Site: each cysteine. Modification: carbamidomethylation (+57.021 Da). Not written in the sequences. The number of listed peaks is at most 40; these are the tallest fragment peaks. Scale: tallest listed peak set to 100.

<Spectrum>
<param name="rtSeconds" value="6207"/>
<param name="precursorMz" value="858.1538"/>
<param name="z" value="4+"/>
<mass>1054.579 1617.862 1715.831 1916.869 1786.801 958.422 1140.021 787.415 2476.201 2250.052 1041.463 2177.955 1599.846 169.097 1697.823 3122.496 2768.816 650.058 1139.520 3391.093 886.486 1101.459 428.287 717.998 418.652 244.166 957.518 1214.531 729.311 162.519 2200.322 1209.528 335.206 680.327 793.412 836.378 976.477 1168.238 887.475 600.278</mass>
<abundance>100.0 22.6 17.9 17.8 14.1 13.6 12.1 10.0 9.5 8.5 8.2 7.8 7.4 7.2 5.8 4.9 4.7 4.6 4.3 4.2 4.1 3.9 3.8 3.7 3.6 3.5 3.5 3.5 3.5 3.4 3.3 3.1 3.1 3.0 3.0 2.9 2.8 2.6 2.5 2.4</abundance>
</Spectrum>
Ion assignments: int. PA = 169.097, y2+ = 244.166, b5+ = 600.278, b6+ = 729.311, y7+ = 787.415, b14++ = 836.378, y8+ = 886.486, y17-H3PO4++ = 887.475, y9+ = 957.518, b16++ = 958.422, b18-H3PO4++ = 1041.463, y10+ = 1054.579, b9+ = 1101.459, b20-H3PO4++ = 1139.520, b10+ = 1214.531, b15+ = 1786.801
Candidate: GQREEEQEDLTKDLDEPS(ph)PVPAVEEATLPK - probable, 90%
Modified residues: phosphorylation on S18; Monoisotopic mass: 3428.5872 Da; Mass error: -0.3 ppm; Explained intensity: 53%; Bond coverage: 12 of 29; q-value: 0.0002; Order not fixed by the main ion series: G1-E5, Q7-D9, T11-L14, P17-V20, E24-L28, P29-K30

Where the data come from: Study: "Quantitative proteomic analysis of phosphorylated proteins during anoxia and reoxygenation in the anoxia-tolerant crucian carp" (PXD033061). Species: Carassius carassius. The sample: material: brain; extract: phosphopeptides (TiO2 enrichment). Protease: trypsin. Instrument | Q Exactive.